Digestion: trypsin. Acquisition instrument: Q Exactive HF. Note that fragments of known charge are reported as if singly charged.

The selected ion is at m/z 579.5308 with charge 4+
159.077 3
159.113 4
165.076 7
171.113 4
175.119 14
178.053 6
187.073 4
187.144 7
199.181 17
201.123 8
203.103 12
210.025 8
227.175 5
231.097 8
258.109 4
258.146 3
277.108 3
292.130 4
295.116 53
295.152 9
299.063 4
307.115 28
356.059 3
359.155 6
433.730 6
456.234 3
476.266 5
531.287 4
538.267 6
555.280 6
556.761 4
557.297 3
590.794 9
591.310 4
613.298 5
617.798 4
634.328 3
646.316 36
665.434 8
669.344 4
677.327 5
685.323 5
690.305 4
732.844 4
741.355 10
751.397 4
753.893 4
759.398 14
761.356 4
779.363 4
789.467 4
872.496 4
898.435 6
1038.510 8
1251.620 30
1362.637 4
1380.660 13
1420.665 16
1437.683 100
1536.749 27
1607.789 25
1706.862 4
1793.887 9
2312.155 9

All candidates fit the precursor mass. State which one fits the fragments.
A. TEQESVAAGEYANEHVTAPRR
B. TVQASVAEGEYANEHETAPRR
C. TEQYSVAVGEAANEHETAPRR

C: TEQYSVAVGEAANEHETAPRR.

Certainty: firm
What each peak is:
mz,ion
159.077,GE-CO internal
171.113,VA internal
175.119,y1
187.073,GE internal
203.103,a2
231.097,b2
258.109,EQ internal
258.146,SVA internal
292.130,QY internal
359.155,b3
433.730,y7(2+)
555.280,y9(2+)
590.794,y10(2+)
617.798,y11-NH3(2+)
690.305,b6-H2O
779.363,b7
1251.620,y11
1380.660,y12
1420.665,y13-NH3
1437.683,y13
1536.749,y14
1607.789,y15
1706.862,y16
1793.887,y17